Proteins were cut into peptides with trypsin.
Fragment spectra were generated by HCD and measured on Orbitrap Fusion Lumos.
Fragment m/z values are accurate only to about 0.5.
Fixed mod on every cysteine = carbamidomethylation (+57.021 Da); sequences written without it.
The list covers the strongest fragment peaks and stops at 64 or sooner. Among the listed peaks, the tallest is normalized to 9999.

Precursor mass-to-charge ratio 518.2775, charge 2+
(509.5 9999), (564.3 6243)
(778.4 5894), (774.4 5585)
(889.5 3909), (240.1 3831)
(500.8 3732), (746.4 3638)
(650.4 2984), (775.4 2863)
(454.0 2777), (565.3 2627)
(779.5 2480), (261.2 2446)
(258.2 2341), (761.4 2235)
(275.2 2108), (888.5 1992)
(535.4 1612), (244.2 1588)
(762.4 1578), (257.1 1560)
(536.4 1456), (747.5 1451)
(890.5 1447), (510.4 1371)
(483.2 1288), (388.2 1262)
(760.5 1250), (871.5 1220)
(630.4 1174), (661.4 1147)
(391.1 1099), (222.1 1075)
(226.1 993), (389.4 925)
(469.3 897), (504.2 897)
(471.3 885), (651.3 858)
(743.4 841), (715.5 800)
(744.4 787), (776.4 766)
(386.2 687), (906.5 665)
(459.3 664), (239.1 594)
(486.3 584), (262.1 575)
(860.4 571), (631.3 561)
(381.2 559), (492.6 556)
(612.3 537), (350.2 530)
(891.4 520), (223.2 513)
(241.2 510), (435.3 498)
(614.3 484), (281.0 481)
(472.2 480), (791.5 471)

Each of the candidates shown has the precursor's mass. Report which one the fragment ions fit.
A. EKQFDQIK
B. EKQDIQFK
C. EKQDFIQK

Candidate C: EKQDFIQK. Matches (b and y ions) = 10 for A, 11 for B and 14 for C.

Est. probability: 0.99
Interpreted peaks:
| m/z | ion |
|---|---|
| 240.1 | b2-H2O |
| 257.1 | y2-H2O |
| 258.2 | b2 |
| 275.2 | y2 |
| 386.2 | b3 |
| 388.2 | y3 |
| 454.0 | y7++ |
| 483.2 | b4-H2O |
| 509.5 | parent-H2O++ |
| 535.4 | y4 |
| 630.4 | b5-H2O |
| 650.4 | y5 |
| 651.3 | y5 isotope |
| 743.4 | b6-H2O |
| 761.4 | b6 |
| 778.4 | y6 |
| 779.5 | y6 isotope |
| 871.5 | b7-H2O |
| 888.5 | y7-H2O |
| 889.5 | b7 |
| 890.5 | b7 isotope |
| 906.5 | y7 |